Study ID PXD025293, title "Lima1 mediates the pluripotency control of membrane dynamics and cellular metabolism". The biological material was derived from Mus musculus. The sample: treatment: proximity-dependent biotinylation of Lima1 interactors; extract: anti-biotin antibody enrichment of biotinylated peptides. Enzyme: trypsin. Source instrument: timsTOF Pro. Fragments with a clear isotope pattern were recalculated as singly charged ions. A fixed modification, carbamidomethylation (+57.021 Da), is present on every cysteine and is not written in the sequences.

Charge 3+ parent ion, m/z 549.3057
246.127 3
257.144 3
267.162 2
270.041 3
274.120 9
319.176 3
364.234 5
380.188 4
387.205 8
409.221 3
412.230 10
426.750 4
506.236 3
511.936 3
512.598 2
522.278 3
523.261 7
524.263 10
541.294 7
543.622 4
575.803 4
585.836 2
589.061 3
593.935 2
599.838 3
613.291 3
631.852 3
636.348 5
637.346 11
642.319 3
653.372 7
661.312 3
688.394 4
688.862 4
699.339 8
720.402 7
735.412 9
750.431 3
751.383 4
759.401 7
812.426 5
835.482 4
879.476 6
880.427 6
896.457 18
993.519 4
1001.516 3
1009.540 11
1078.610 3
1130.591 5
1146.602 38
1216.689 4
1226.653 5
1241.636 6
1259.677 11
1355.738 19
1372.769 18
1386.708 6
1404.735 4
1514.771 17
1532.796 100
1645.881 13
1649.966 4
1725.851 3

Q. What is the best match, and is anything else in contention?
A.
1. LCLIHIENIQGAHK [0.90]

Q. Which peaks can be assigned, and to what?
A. 412.230 y4; 653.372 y6; 896.457 y8; 1009.540 y9; 1146.602 y10; 1259.677 y11; 1372.769 y12; 1532.796 y13; 274.120 b2; 387.205 b3; 637.346 b5; 319.176 b5 2+; 750.431 b6; 879.476 b7; 993.519 b8; 523.261 y5-NH3; 636.348 y6-NH3; 1355.738 y12-NH3; 1514.771 y13-H2O; 246.127 a2; 543.622 parent-NH3 3+; 1645.881 parent; 364.234 int(LIH); 524.263 int(CLIH)

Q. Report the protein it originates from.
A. Terminal uridylyltransferase 4 (Tut4, B2RX14), residues 328 to 341.

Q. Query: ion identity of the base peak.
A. For m/z 1532.796, the assignment is y13: the last 13 residues (CLIHIENIQGAHK), charge 1+.

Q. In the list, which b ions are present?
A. b2, b3, b5, b6, b7 and b8.

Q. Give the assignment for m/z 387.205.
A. It is b3 at m/z 387.205: the first 3 residues (LCL), charge 1+.